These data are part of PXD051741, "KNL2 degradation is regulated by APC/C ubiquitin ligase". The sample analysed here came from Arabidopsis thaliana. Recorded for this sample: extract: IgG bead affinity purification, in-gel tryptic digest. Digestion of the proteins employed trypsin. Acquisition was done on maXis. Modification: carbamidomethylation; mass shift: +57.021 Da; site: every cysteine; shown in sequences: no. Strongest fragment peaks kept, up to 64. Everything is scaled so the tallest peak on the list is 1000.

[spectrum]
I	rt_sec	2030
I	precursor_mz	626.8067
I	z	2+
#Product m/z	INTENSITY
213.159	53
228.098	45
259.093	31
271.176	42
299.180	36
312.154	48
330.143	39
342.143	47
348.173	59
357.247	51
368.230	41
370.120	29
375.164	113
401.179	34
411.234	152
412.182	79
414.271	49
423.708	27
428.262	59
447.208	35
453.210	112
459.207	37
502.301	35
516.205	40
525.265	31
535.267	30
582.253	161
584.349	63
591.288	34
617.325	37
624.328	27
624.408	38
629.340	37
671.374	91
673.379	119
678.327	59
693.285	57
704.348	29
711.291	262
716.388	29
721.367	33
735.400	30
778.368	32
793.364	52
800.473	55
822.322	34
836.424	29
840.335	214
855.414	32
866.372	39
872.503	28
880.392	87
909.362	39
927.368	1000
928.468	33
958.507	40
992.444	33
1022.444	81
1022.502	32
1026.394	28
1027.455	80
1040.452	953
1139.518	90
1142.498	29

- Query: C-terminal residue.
  Arginine (R)

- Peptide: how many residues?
  A total of 10 residues.

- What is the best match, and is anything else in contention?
  LVISEEEYDR
Probability correct: 99%

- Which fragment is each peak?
  213.159 [b2], 259.093 [internal-EE], 453.210 [y3], 459.207 [internal-ISEE], 582.253 [y4], 693.285 [y5-H2O], 711.291 [y5], 822.322 [y6-H2O], 840.335 [y6], 909.362 [y7-H2O], 927.368 [y7], 1022.444 [y8-H2O], 1040.452 [y8], 1139.518 [y9]